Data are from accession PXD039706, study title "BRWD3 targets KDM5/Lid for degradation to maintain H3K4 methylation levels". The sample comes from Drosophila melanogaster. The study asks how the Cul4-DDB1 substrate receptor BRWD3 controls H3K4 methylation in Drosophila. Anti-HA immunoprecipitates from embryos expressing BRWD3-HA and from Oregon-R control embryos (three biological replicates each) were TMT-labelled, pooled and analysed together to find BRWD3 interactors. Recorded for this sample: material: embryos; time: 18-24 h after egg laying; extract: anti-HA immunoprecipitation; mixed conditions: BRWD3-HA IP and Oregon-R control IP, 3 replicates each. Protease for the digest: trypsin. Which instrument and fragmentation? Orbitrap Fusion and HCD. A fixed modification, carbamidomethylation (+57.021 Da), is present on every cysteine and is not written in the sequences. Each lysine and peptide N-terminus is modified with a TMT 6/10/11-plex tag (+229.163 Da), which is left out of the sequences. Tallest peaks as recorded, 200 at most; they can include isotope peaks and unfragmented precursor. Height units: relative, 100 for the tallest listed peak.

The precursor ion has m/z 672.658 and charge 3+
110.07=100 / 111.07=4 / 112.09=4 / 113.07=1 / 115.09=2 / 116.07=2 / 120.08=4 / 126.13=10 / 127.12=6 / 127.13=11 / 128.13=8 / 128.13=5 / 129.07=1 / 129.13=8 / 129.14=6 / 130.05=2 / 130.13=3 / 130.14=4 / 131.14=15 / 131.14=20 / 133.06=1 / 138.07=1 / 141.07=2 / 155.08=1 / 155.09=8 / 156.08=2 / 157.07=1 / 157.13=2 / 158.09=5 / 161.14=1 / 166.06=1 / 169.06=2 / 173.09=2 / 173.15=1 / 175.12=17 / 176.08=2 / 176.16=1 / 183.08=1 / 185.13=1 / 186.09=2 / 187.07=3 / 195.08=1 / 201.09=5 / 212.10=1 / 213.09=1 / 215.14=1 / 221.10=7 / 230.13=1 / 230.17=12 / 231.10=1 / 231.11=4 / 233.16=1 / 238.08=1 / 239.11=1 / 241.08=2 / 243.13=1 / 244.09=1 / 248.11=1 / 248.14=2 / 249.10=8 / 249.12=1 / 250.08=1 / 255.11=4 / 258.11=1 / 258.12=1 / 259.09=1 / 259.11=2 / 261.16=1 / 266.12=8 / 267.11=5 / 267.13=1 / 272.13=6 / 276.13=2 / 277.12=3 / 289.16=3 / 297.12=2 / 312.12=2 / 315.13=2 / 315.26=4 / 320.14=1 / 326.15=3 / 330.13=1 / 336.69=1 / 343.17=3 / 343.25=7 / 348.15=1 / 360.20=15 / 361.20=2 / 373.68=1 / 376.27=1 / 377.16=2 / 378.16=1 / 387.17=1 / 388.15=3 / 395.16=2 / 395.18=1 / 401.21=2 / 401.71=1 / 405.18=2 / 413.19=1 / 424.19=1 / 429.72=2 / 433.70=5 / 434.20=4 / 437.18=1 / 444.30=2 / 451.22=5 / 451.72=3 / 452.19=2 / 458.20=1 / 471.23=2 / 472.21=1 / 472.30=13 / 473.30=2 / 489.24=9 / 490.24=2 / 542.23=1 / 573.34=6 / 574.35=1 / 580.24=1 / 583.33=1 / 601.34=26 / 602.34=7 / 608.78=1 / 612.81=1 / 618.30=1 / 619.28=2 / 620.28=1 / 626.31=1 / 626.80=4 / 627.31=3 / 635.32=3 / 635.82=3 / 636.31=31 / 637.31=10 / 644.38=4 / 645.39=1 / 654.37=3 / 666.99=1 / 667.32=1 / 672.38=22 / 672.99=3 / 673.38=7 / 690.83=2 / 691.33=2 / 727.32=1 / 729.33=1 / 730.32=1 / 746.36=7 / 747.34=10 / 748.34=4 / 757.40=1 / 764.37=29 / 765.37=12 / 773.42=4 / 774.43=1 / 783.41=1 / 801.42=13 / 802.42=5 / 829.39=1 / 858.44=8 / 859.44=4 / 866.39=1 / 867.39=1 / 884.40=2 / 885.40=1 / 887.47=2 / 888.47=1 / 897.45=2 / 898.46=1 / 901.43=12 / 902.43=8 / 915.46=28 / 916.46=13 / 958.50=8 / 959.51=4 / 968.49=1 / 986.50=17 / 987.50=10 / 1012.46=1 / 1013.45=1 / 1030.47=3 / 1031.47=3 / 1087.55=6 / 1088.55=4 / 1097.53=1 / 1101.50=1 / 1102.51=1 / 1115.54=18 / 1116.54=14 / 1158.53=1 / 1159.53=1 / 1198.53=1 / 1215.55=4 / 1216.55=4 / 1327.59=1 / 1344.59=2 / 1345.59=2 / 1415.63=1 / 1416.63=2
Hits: {"LEEAEGGAEHQFEANR": "high"}
Mods: only the fixed ones | Molecular formula: C82[13C]4H131N24[15N]O31 | Theoretical neutral mass: 2014.9547 Da | Explained intensity: 85% | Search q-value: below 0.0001 | Measured neutral mass: 2014.952 Da
Fragment assignments: 110.07 = Imm-H, 111.07 = Imm-H 13C, 112.09 = Imm-R-17, 120.08 = Imm-F, 126.13 = reporter, 127.12 = reporter, 127.13 = reporter, 128.13 = reporter, 128.13 = reporter, 129.07 = internal GA, 129.13 = reporter, 129.14 = reporter, 130.13 = reporter, 130.14 = reporter, 131.14 = reporter, 131.14 = reporter, 158.09 = y1-17, 169.06 = internal EG-18, 173.09 = internal EA-28, 175.12 = y1, 183.08 = internal EA-18, 186.09 = internal AN, 187.07 = internal EG, 201.09 = internal EA, 230.17 = intact tag, 231.10 = internal EE-28, 239.11 = internal EH-28, 241.08 = internal EE-18, 244.09 = internal EGG, 248.14 = internal QF-28, 249.10 = internal EH-18, 249.12 = internal FE-28, 258.11 = internal AEG, 259.09 = internal EE, 259.11 = internal FE-18, 266.12 = internal HQ, 267.11 = internal EH, 267.13 = internal HQ 13C, 272.13 = y2-17, 276.13 = internal QF, 277.12 = internal FE, 289.16 = y2, 297.12 = internal EAN-18, 312.12 = internal EEA-18, 315.13 = internal EAN, 315.26 = a1, 330.13 = internal EEA, 343.17 = y3-17, 343.25 = b1, 348.15 = internal FEA, 360.20 = y3, 361.20 = y3 13C, 373.68 = y6-18^2, 377.16 = internal EHQ-18, 378.16 = internal EHQ-18 13C, 387.17 = internal QFE-18, 395.16 = internal EHQ, 405.18 = internal QFE, 413.19 = internal HQF, 444.30 = a2, 451.22 = y7^2, 451.72 = y7^2 13C, 471.23 = y4-18, 472.21 = y4-17, 472.30 = b2, 473.30 = b2 13C, 489.24 = y4, 490.24 = y4 13C, 542.23 = internal EHQF, 573.34 = a3, 574.35 = a3 13C, 583.33 = b3-18, 601.34 = b3, 602.34 = b3 13C, 618.30 = y5-18, 619.28 = y5-17, 620.28 = y5-17 13C, 626.80 = b10^2, 627.31 = b10^2 13C, 636.31 = y5, 637.31 = y5 13C, 654.37 = b4-18, 666.99 = parent-17^3, 667.32 = parent-17^3 13C, 690.83 = b11^2, 691.33 = b11^2 13C, 746.36 = y6-18, 747.34 = y6-17, 748.34 = y6-17 13C, 764.37 = y6, 765.37 = y6 13C, 773.42 = a5, 774.43 = a5 13C, 783.41 = b5-18, 801.42 = b5, 802.42 = b5 13C, 858.44 = b6, 859.44 = b6 13C, 884.40 = y7-17, 885.40 = y7-17 13C, 887.47 = a7, 888.47 = a7 13C, 897.45 = b7-18, 898.46 = b7-18 13C, 901.43 = y7, 902.43 = y7 13C, 915.46 = b7, 916.46 = b7 13C, 958.50 = a8, 959.51 = a8 13C, 968.49 = b8-18, 986.50 = b8, 987.50 = b8 13C, 1012.46 = y8-18, 1013.45 = y8-18 13C, 1030.47 = y8, 1031.47 = y8 13C, 1087.55 = a9, 1088.55 = a9 13C, 1097.53 = b9-18, 1101.50 = y9, 1102.51 = y9 13C, 1115.54 = b9, 1116.54 = b9 13C, 1158.53 = y10, 1159.53 = y10 13C, 1198.53 = y11-17, 1215.55 = y11, 1216.55 = y11 13C, 1344.59 = y12, 1345.59 = y12 13C, 1415.63 = y13, 1416.63 = y13 13C